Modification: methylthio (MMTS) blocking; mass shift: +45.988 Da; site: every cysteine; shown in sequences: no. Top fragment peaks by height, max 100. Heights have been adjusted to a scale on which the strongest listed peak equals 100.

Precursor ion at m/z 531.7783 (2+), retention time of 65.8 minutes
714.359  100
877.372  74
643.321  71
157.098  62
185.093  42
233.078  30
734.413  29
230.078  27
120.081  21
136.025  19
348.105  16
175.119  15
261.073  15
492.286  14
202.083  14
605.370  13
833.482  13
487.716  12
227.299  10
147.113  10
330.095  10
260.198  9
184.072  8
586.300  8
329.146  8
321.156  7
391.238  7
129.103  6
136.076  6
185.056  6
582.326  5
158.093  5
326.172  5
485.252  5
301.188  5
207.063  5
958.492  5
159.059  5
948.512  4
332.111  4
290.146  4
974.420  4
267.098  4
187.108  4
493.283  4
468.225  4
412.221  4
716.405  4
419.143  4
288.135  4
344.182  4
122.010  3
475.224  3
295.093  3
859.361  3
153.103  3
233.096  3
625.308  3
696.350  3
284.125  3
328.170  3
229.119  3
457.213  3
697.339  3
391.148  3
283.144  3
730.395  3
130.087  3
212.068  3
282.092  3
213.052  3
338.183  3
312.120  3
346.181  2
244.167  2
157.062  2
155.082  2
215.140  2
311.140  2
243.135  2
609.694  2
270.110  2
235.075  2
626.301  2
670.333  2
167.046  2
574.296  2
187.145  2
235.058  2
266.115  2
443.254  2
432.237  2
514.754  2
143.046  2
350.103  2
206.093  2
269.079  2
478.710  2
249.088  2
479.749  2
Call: NDVEITMLK
Conf.: 99%
Close rivals: -
Modifications: none
Elemental formula: C45H79N11O16S
Matched intensity: 19%
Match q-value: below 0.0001
Neutral mass: 1061.542 Da
Stretches of unproven order: none
Peak labels: 147.113 y1+, 260.198 y2+, 391.238 y3+, 492.286 y4+, 605.370 y5+, 734.413 y6+, 833.482 y7+, 948.512 y8+, 230.078 b2+, 329.146 b3+, 129.103 y1-H2O+, 130.087 y1-NH3+, 716.405 y6-H2O+, 212.068 b2-H2O+, 213.052 b2-NH3+, 311.140 b3-H2O+, 312.120 b3-NH3+, 202.083 a2+

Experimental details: The material is from Arabidopsis thaliana. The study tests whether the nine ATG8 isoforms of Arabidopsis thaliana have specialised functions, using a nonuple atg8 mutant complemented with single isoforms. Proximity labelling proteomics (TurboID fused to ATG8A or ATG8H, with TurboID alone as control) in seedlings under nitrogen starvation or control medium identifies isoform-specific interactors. Sample conditions: strain: Col-0; material: seedlings, 7-day-old; extract: streptavidin pull-down of biotinylated proteins, on-bead trypsin digest. Proteolysis was carried out with trypsin. Fragment spectra were generated by HCD and measured on Orbitrap Exploris 480.